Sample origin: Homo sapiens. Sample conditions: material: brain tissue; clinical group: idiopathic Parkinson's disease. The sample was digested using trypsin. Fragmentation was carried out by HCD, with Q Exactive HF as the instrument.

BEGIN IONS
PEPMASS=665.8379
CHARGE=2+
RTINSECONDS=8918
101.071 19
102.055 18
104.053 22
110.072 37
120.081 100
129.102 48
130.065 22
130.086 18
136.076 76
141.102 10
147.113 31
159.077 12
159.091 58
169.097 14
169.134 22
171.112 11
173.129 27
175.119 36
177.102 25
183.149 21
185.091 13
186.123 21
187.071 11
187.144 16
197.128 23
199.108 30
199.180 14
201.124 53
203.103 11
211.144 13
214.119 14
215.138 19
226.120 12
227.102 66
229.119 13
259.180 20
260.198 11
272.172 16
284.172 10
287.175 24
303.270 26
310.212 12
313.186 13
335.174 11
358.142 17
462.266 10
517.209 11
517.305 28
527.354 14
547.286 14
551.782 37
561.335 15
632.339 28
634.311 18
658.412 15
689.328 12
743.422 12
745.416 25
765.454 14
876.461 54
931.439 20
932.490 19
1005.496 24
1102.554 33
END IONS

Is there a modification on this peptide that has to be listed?
Nope.

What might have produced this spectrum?
DLPEMLDLAGTR (near certain)

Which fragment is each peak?
* 102.055 = immonium E
* 104.053 = immonium M
* 175.119 = y1
* 201.124 = a2
* 229.119 = b2
* 358.142 = internal PEM
* 517.305 = y5
* 551.782 = y10 2+
* 632.339 = y6
* 745.416 = y7
* 876.461 = y8
* 1005.496 = y9
* 1102.554 = y10

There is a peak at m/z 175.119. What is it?
That's y1 at m/z 175.119, in other words the last residue (R), charge 1+.